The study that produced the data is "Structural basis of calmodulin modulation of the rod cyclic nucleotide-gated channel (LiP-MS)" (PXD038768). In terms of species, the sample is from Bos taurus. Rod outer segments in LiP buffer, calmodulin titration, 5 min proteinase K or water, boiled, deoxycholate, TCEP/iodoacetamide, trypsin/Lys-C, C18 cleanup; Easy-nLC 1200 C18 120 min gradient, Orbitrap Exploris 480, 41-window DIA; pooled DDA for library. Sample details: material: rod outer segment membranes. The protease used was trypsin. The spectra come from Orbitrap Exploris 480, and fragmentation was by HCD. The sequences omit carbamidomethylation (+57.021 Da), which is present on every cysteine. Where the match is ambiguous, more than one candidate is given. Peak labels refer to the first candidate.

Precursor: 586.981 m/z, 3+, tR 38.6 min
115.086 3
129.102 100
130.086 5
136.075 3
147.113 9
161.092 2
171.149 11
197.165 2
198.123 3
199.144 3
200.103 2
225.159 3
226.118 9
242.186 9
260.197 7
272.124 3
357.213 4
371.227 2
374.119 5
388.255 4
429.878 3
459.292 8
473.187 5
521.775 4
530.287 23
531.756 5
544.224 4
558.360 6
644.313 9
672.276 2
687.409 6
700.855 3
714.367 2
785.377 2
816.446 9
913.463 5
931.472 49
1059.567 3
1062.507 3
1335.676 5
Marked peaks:
161.09 y2
1335.68 y13
199.14 b2
1059.57 b10
530.29 b10^2
521.78 b10-17^2
171.15 a2
First choice: VVPQPAHSSRPSQNIAA - leaning, 70%; else another sequence or form - doubtful, 30%